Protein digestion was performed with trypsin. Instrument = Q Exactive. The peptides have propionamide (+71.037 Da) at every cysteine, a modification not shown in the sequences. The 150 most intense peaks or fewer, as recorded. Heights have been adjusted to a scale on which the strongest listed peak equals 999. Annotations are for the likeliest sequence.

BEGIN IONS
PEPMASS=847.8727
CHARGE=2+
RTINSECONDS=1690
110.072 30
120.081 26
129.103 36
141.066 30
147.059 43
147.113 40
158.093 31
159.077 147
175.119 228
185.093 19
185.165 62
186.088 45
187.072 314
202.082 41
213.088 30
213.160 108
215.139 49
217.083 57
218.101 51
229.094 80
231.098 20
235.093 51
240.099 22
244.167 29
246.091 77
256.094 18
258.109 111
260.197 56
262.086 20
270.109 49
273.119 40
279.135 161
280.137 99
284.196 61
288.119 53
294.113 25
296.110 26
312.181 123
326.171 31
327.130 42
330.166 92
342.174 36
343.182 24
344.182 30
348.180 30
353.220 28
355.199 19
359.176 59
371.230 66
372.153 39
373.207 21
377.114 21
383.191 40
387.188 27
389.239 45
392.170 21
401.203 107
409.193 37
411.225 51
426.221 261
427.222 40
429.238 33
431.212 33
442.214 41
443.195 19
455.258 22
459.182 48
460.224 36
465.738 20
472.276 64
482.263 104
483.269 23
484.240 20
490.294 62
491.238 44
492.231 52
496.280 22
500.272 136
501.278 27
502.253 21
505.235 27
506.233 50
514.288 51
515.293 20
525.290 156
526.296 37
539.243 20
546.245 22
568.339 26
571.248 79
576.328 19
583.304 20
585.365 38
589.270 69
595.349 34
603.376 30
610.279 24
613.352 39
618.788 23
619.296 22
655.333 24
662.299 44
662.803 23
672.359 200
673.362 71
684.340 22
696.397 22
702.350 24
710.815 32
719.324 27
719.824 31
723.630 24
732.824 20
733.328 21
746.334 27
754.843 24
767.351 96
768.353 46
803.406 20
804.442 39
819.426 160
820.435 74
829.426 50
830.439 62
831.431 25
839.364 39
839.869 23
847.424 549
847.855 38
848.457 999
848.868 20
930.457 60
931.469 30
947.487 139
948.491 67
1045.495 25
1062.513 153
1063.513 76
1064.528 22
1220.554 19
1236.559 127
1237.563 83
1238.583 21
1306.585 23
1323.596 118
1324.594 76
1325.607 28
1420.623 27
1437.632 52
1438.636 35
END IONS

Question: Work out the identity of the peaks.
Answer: immonium H 110.072; immonium F 120.081; y1-NH3 158.093; a2 159.077; y1 175.119; AN internal 186.088; b2 187.072; NS internal 202.082; b3-H2O 240.099; b3 258.109; SC internal 262.086; ANS internal 273.119; y2 312.181; b4 372.153; SCD internal 377.114; y3-NH3 409.193; y3 426.221; y3 isotope 427.222; b5 459.182; y7-NH3 2+ 465.738; y4 525.290; y4 isotope 526.296; y9 2+ 618.788; y5-NH3 655.333; y10 2+ 662.299; y10 2+ isotope 662.803; y5 672.359; y5 isotope 673.362; y11-NH3 2+ 710.815; y11 2+ 719.324; y11 2+ isotope 719.824; y12 2+ 754.843; y6 819.426; y6 isotope 820.435; parent-NH3 2+ 839.364; parent-NH3 2+ isotope 839.869; y7-NH3 930.457; y7-NH3 isotope 931.469; y7 947.487; y7 isotope 948.491; y8-NH3 1045.495; y8 1062.513; y8 isotope 1063.513; y9 1236.559; y9 isotope 1237.563; y10 1323.596; y10 isotope 1324.594; y10 2nd isotope 1325.607; y11 1437.632; y11 isotope 1438.636

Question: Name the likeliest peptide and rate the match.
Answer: DAANSCDQFFVNHR
Estimated confidence: 99%

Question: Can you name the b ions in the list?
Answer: b2, b3, b4 and b5.

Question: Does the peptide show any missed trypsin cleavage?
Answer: It has none.